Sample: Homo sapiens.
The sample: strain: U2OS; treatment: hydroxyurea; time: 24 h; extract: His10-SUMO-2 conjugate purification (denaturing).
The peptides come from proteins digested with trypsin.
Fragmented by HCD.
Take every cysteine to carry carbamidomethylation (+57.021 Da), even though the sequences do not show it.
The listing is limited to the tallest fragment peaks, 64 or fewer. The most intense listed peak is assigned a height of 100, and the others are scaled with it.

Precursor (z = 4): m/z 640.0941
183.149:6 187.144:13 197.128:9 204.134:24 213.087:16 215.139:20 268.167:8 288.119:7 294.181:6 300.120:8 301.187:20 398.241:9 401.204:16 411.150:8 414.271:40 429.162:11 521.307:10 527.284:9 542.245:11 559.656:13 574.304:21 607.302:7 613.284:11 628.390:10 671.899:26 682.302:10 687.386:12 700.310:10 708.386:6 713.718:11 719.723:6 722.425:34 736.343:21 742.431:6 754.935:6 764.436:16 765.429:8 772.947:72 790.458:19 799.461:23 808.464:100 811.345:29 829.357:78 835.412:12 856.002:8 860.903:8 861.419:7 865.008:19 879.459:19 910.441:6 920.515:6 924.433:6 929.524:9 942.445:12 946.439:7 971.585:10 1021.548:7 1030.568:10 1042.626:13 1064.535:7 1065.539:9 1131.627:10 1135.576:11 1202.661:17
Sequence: LTADPDSEIATTSLRVSLLCPLGK
How sure: 0.99
Elemental formula: C110H189N29O38S
Mass error: +0.2 ppm
Matched intensity: 72%
Bond coverage: 16 of 23
From protein: E3 SUMO-protein ligase PIAS1 (PIAS1, O75925)
Residues: 316-339
Observed mass: 2556.347 Da
Peak assignments: y15²⁺ = 808.464, b8 = 829.357, y14²⁺ = 772.947, y4 = 414.271, y13²⁺ = 722.425, b8-H2O = 811.345, y12²⁺ = 671.899, y2 = 204.134, y15-H2O²⁺ = 799.461, y5 = 574.304, b2 = 215.139, y16²⁺ = 865.008, b17²⁺ = 879.459, y14-NH3²⁺ = 764.436, DP internal = 213.087, b4 = 401.204, a2 = 187.144, y6 = 687.386, b9 = 942.445, PDSE internal = 429.162, b6 = 613.284, PDSEI internal = 542.245, y19²⁺ = 1030.568, b7-H2O = 682.302, y11²⁺ = 628.390, b7 = 700.310, y17²⁺ = 929.524, b2-H2O = 197.128, b3-H2O = 268.167, PDS internal = 300.120, y16-H2O²⁺ = 856.002, TAD internal = 288.119, y19-H2O²⁺ = 1021.548, b9-H2O = 924.433, y17-H2O²⁺ = 920.515, y20³⁺ = 719.723